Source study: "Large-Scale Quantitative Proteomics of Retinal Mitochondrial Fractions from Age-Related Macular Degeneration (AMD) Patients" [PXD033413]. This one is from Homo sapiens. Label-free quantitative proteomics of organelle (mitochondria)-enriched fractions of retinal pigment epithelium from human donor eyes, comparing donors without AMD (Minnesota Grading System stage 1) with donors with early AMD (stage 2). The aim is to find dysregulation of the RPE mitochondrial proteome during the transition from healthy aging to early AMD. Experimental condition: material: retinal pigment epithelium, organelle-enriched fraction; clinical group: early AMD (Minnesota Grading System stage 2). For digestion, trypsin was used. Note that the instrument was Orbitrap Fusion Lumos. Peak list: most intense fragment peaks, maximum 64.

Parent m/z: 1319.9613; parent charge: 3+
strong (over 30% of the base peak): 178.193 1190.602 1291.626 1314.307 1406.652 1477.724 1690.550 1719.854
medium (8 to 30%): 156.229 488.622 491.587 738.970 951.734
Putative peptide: EEGGENLDQAREDAQVAAEILEIADTPSGDKTSLETR
Estimated confidence: low, 60%
Measured neutral mass: 3956.862 Da
Ion assignments:
1190.60: y11
1314.31: prec-17^3
1406.65: y13
1477.72: y14
1291.63: y12
1719.85: y16